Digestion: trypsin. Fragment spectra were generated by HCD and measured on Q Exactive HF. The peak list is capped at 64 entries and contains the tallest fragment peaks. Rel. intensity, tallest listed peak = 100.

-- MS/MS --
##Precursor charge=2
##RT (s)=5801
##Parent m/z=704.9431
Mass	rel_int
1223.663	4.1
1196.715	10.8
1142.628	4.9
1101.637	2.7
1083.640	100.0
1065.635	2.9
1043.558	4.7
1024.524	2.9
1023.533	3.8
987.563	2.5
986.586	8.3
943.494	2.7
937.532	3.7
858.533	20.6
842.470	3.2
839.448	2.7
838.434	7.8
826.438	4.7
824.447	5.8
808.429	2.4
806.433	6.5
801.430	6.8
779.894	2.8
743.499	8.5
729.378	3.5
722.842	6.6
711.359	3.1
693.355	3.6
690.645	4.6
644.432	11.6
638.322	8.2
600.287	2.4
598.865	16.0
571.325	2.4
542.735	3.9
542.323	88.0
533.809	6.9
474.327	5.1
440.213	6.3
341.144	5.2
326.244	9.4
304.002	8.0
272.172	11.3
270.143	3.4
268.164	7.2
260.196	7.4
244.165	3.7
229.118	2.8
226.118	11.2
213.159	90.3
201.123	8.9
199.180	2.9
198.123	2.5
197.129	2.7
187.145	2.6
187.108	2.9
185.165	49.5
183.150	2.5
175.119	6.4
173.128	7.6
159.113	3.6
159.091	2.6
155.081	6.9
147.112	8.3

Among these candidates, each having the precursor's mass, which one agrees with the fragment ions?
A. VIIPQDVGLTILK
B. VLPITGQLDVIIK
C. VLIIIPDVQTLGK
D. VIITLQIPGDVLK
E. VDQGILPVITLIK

(A)

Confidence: 99%
Marked peaks: 147.112 = y1, 185.165 = a2, 198.123 = internal PQ-CO, 213.159 = b2, 226.118 = internal PQ, 260.196 = y2, 326.244 = b3, 341.144 = internal PQD, 440.213 = internal PQDV, 474.327 = y4, 533.809 = y10-NH3^2, 542.323 = y10^2, 598.865 = y11^2, 644.432 = y6, 743.499 = y7, 858.533 = y8, 986.586 = y9, 1065.635 = y10-H2O, 1083.640 = y10, 1196.715 = y11
Another precursor seems to contribute: PGIVELPSLEDLK (2+, m/z 705.40): 155.081 = b2, 268.164 = b3, 801.430 = y7, 1043.558 = y9, 1142.628 = y10